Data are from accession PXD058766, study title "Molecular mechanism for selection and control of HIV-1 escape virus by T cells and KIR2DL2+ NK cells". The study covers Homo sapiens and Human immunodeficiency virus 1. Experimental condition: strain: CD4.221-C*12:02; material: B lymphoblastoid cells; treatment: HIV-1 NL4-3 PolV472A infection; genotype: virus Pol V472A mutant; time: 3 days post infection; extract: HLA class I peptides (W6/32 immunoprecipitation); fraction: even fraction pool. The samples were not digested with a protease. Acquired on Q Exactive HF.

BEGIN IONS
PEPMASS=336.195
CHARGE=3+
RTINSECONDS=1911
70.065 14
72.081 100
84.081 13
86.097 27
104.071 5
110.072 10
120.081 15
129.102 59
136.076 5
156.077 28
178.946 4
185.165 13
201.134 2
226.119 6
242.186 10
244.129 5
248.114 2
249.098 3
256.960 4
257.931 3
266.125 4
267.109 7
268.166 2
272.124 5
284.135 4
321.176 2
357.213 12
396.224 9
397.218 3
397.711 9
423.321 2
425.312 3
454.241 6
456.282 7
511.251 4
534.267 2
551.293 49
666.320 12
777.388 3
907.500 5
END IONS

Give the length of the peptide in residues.
It has 9 residues.

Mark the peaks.
m/z 70.065: P immonium
m/z 72.081: V immonium
m/z 84.081: K-NH3 immonium
m/z 86.097: L/I immonium
m/z 110.072: H immonium
m/z 156.077: y1
m/z 185.165: a2
m/z 242.186: int LK
m/z 244.129: int KD
m/z 266.125: y2-H2O
m/z 267.109: y2-NH3
m/z 268.166: b5-H2O++
m/z 284.135: y2
m/z 357.213: int LKD
m/z 396.224: int PGLQ
m/z 397.218: y3
m/z 397.711: y7++
m/z 454.241: y4
m/z 456.282: b4
m/z 534.267: y5-NH3
m/z 551.293: y5
m/z 666.320: y6
m/z 777.388: y7-NH3
m/z 907.500: y8

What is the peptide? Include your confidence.
VLKDPGLQH
Certainty: confident

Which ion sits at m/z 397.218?
Ion: y3. m/z: 397.218. Corresponds to the last 3 residues (LQH), charge 1+.

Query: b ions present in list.
b4.

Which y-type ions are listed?
y1, y2, y3, y4, y5, y6, y7 and y8.